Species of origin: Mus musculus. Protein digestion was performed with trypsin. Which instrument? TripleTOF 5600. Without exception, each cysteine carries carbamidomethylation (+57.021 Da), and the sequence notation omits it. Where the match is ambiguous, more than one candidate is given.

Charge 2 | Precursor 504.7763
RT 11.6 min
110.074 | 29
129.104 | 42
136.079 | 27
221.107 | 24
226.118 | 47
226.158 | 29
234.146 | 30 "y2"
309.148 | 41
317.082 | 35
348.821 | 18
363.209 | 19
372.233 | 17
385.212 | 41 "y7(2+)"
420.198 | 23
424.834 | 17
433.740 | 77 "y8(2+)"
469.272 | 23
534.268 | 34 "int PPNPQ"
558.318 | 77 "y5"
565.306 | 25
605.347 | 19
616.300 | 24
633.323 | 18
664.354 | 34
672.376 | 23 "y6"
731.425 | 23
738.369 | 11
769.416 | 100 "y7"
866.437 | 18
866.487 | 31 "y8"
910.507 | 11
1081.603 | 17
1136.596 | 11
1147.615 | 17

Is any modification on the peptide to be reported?
No, none to report.

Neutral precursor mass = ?
Using (m/z − 1.00728) × 2, the mass is 1007.538 Da.

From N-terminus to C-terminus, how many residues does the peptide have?
Number of residues: 10.

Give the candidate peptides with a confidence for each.
AAPPNPQVSK
Certainty: 99%

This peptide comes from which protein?
Structural maintenance of chromosomes protein 5 (Smc5, Q8CG46), residues 8 to 17.

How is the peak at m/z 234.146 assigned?
m/z 234.146 corresponds to y2, i.e. the last 2 residues (SK), charge 1+.

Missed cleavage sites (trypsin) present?
The peptide contains none.